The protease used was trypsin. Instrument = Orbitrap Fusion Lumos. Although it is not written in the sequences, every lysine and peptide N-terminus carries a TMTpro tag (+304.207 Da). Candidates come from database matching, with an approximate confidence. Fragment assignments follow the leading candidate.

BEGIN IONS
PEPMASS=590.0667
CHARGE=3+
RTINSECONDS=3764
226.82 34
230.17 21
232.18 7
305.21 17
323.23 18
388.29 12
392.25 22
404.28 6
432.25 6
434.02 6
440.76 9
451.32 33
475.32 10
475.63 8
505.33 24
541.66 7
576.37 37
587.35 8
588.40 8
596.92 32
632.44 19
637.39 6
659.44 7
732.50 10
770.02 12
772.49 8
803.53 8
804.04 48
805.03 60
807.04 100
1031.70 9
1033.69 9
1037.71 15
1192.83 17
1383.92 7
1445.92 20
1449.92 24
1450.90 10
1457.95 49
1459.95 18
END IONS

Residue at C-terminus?
Lysine, K.

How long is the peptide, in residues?
8 residues in total.

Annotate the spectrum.
451.32: y1 | 1192.83: y5 | 596.92: y5 2+ | 632.44: y6 2+ | 392.25: b1 | 505.33: b2 | 576.37: b3 | 772.49: b5 | 659.44: b7 2+ | 588.40: y5-NH3 2+ | 305.21: whole tag

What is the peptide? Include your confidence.
SIAPVLKK (99%)

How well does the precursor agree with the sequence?
Referenced to the computed m/z of 590.0674, the error is -1.2 ppm.

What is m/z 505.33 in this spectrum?
m/z 505.33 is b2: the first 2 residues (SI), charge 1+.

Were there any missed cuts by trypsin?
1 missed: after K7.